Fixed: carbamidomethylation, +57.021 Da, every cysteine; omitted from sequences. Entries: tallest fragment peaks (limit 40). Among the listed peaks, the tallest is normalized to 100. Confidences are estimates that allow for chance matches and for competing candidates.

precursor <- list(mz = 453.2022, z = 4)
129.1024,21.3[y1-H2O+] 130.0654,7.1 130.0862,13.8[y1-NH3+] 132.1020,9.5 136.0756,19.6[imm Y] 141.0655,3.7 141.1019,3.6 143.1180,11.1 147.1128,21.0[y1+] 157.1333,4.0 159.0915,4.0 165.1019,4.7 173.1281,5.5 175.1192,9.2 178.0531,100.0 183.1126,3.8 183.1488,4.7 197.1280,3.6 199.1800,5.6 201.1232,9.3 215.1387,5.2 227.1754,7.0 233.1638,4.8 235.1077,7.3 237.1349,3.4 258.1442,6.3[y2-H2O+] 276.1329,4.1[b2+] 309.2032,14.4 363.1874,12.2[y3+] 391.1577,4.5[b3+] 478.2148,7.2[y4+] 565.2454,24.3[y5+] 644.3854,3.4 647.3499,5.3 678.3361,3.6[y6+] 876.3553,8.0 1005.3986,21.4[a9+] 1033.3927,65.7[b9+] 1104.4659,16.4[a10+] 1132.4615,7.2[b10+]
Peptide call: FQDLGAAYEVLSDSEK with a calcium ion in place of two protons (+37.947 Da) (unlocalised)
Conf.: fairly confident
Other candidates: nothing close
Measured neutral mass: 1808.780 Da

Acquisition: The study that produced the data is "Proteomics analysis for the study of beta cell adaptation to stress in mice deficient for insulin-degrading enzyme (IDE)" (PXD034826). Taxon: Mus musculus. The sample: strain: NOD; material: pancreatic islets. Proteins were cut into peptides with trypsin. Spectra from timsTOF. Fragment peaks have been charge-reduced to 1+ wherever their charge could be determined.